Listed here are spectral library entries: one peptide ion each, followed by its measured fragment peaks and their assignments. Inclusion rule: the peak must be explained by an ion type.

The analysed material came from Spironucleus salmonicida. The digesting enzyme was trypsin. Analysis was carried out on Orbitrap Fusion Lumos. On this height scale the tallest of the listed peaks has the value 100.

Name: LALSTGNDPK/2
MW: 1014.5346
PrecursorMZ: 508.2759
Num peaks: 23
129.102 12 y1-H2O
147.113 6 y1
157.133 50 a2
173.128 8 LS-CO internal
185.128 57 b2
201.123 6 LS internal
226.154 12 y2-H2O
227.139 2 y2-NH3
244.165 100 y2
272.160 3 ALS internal
287.098 5 GND internal
298.212 6 b3
359.191 2 y3
388.145 9 TGND internal
473.235 3 y4
530.257 17 y5
614.280 2 y6-NH3
631.303 38 y6
700.325 2 y7-H2O
718.336 91 y7
813.408 5 y8-H2O
831.420 52 y8
902.457 22 y9
Estimated confidence: high

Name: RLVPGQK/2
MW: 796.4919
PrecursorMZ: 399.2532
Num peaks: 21
129.102 47 y1-H2O
130.086 21 y1-NH3
147.113 31 y1
242.197 8 a2
253.165 7 b2-NH3
257.160 8 y2-H2O
258.144 14 y2-NH3
270.192 12 b2
283.140 16 PGQ internal
341.266 43 a3
352.233 8 b3-NH3
369.260 100 b3
390.739 38 precursor-NH3²⁺
412.218 17 y4-NH3
429.245 41 y4
495.339 19 a5
506.308 2 b5-NH3
523.334 91 b5
623.397 46 a6
634.367 7 b6-NH3
651.393 74 b6
Estimated confidence: fairly high

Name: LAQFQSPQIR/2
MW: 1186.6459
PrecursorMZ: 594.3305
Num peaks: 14
157.133 6 a2
175.118 3 y1
185.127 5 b2
200.102 4 AQ internal
226.118 4 PQ internal
313.185 14 b3
493.261 32 y8-H2O²⁺
513.310 42 y4
600.344 50 y5
711.376 6 y6-NH3
728.401 60 y6
875.468 100 y7
986.501 17 y8-NH3
1003.528 17 y8
Estimated confidence: high

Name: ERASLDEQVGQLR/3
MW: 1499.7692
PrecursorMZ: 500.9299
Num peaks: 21
159.076 4 AS internal
175.118 14 y1
271.175 4 y2-NH3
286.678 3 y5²⁺
288.202 7 y2
387.189 3 ASLD internal
426.206 4 b4-H2O
444.217 5 b4
456.255 6 y4-NH3
473.281 100 y4
529.307 4 a5
539.291 5 b5-H2O
557.302 11 b5
572.349 45 y5
654.318 5 b6-H2O
672.328 45 b6
683.381 6 y6-NH3
700.406 11 y6
773.376 6 a7
801.370 19 b7
929.429 33 b8
Estimated confidence: high